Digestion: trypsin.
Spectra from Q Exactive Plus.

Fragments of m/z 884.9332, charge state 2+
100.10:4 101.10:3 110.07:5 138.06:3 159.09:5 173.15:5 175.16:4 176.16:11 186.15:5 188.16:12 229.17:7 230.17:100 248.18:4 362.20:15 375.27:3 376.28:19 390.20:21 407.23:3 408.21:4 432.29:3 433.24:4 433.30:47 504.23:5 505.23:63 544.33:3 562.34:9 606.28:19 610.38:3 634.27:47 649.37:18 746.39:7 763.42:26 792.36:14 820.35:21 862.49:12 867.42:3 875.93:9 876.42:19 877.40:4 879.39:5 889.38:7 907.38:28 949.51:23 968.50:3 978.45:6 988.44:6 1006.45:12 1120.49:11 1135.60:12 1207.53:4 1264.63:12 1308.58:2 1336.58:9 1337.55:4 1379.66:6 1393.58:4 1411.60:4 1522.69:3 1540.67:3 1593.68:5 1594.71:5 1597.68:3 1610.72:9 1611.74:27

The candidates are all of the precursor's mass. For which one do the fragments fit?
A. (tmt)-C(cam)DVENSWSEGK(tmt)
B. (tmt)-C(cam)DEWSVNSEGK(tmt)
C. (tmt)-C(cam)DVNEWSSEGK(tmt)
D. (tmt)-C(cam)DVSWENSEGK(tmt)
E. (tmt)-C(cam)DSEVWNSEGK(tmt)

The answer is B, (tmt)-C(cam)DEWSVNSEGK(tmt). The b and y ion matches total 12 for A, 20 for B, 12 for C, 15 for D and 14 for E.

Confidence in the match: firm
Fragment matches:
159.09	imm W
230.17	intact tag
362.20	a(1)
376.28	y(1)
390.20	b(1)
433.30	y(2)
505.23	b(2)
544.33	y(3)-H2O
562.34	y(3)
606.28	a(3)
634.27	b(3)
649.37	y(4)
746.39	y(5)-NH3
763.42	y(5)
792.36	a(4)
820.35	b(4)
862.49	y(6)
875.93	prec-H2O++
876.42	prec-NH3++
879.39	a(5)
889.38	b(5)-H2O
907.38	b(5)
949.51	y(7)
978.45	a(6)
988.44	b(6)-H2O
1006.45	b(6)
1120.49	b(7)
1135.60	y(8)
1207.53	b(8)
1264.63	y(9)
1308.58	a(9)
1336.58	b(9)
1379.66	y(10)
1393.58	b(10)